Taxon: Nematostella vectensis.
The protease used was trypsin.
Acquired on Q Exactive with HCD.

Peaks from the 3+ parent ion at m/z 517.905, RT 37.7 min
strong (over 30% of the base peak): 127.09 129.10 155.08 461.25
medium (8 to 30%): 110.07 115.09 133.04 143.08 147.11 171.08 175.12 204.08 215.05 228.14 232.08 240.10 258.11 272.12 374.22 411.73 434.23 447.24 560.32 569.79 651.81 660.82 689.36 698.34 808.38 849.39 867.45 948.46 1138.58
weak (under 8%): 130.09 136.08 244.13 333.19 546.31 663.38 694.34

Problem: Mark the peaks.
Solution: immonium C(cam) at 133.04, y1 at 175.12, a2 at 204.08, b2 at 232.08, internal VSG at 244.13, y4 at 374.22, y5 at 461.25, y6 at 560.32, y12-18^2+ at 651.81, y12^2+ at 660.82, y7 at 689.36, y8 at 849.39, y9 at 948.46

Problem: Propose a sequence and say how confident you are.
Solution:
#1 AC[Carbamidomethyl]EDKVC[Carbamidomethyl]EVSGAAR, 99%

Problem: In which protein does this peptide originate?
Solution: Vitellogenin (NEMVEDRAFT_v1g205229, A7S177), residues 1398 to 1411.

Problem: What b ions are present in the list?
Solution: b2.